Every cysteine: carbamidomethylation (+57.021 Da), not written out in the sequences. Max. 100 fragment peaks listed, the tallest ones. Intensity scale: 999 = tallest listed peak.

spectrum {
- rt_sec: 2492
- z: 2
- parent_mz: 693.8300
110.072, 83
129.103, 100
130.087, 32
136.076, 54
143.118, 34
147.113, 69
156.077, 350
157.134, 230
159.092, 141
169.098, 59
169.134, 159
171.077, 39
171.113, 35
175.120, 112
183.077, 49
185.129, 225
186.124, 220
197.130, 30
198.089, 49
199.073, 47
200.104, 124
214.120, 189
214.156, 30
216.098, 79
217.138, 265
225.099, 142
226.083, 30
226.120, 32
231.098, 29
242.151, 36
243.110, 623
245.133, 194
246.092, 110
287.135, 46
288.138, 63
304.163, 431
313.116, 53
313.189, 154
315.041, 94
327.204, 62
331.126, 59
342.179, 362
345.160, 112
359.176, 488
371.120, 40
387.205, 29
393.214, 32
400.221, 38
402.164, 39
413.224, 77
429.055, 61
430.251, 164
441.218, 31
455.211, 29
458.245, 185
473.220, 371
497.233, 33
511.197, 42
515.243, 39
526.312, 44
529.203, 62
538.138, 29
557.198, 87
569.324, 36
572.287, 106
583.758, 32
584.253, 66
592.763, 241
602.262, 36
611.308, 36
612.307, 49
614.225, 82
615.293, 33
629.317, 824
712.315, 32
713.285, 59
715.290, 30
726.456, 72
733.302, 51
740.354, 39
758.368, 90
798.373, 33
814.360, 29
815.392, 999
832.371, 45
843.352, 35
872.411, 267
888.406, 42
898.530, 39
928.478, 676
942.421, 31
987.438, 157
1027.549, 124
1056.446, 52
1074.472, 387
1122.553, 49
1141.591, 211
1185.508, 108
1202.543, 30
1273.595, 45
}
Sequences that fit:
* LAQSN[Deamidated]GWGVMVSH, very high
Mods: deamidation on N5
Molecular formula: C60H91N17O19S
Calculated mass: 1385.6398 Da
Explained intensity: 45%
Cleavages seen: 10 of 12
Source protein: Beta-enolase (ENO3, P13929)
Residues: 359-371
Measured neutral mass: 1385.645 Da
Residues whose order the peaks leave open: L1-A2, W7-G8
Matched peaks: imm(H) at 110.072 | y_1+ at 156.077 | a_2+ at 157.134 | imm(W) at 159.092 | b_2+ at 185.129 | int. QS-H2O at 198.089 | int. AQ at 200.104 | int. QS at 216.098 | y_2-H2O+ at 225.099 | y_2+ at 243.110 | int. AQS at 287.135 | int. GVM at 288.138 | int. QSN[Deamidated]-H2O at 313.116 | b_3+ at 313.189 | int. QSN[Deamidated] at 331.126 | y_3+ at 342.179 | int. GVMV at 387.205 | b_4+ at 400.221 | int. AQSN[Deamidated] at 402.164 | y_4-H2O+ at 455.211 | y_4+ at 473.220 | b_5-H2O+ at 497.233 | b_5+ at 515.243 | y_5+ at 572.287 | y_11-H2O++ at 592.763 | y_7+ at 815.392 | y_8+ at 872.411 | y_9+ at 987.438 | y_10+ at 1074.472 | y_11-NH3+ at 1185.508 | y_11+ at 1202.543

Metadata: The origin of the sample is Homo sapiens. Acquired with HCD fragmentation.